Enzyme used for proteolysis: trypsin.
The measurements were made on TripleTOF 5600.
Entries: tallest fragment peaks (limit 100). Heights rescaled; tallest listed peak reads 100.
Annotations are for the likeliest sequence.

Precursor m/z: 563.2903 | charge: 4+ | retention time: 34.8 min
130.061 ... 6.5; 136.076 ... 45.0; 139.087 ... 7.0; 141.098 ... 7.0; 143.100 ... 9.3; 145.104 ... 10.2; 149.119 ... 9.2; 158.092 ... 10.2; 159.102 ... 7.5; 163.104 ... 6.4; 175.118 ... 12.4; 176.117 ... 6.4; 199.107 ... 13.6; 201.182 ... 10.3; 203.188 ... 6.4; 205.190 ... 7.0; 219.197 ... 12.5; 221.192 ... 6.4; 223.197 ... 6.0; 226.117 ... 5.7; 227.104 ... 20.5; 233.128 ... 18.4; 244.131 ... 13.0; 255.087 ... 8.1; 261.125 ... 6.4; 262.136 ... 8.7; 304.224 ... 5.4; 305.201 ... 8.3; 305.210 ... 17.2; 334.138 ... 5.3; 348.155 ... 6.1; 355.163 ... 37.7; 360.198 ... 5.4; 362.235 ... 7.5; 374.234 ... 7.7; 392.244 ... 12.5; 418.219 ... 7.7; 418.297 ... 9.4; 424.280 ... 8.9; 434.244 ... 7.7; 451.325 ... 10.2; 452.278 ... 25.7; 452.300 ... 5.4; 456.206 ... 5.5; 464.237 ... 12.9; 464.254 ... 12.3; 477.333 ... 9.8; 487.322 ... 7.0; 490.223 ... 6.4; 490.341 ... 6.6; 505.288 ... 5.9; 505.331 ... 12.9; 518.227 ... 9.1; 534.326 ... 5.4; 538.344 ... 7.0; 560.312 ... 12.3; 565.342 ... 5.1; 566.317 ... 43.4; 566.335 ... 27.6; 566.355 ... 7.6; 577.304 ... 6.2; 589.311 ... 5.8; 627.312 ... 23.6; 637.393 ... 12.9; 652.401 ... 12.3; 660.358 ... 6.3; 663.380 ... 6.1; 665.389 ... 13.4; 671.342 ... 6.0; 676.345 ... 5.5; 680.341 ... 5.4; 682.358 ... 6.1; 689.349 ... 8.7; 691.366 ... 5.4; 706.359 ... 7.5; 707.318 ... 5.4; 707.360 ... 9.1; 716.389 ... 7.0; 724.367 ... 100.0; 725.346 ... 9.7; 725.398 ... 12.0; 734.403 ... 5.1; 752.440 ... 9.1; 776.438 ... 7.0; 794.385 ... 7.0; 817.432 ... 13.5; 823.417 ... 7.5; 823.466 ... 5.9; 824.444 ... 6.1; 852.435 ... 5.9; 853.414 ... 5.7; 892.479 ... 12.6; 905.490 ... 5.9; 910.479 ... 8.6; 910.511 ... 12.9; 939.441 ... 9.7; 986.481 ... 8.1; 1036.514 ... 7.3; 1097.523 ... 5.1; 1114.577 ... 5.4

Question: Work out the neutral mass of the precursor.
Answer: 2249.132 Da, where the mass equals 4 times (m/z − 1.00728).

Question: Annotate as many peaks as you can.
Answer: 175.118 -> y1 +R | 464.254 -> y4 +STT | 627.312 -> y5 +Y | 724.367 -> y6 +P | 823.417 -> y7 +V | 986.481 -> y8 +Y | 452.278 -> b1 +[iTRAQ8plex]-F | 566.317 -> b2 +N | 665.389 -> b3 +V | 910.479 -> b6 +SGT | 158.092 -> y1-NH3 | 706.359 -> y6-H2O | 707.318 -> y6-NH3 | 1097.523 -> y9-NH3 | 734.403 -> b4-H2O | 892.479 -> b6-H2O | 424.280 -> a1 | 637.393 -> a3 | 348.155 -> int(PYS) | 456.206 -> int(TPEQ) | 136.076 -> imm. Y | 305.210 -> intact tag

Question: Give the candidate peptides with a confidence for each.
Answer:
- [iTRAQ8plex]-FNVSGTPEQYVPYSTTR (99%)

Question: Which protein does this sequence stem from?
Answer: NADH dehydrogenase [ubiquinone] 1 alpha subcomplex subunit 12 (NDUFA12, A0ABI7ZTA9), residues 135 to 151; number of other genes with the same peptide: 1.

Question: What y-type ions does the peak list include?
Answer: y1, y4, y5, y6, y7 and y8.

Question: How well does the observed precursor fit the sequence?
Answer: The computed m/z is 563.2891; the error is therefore +2.2 ppm.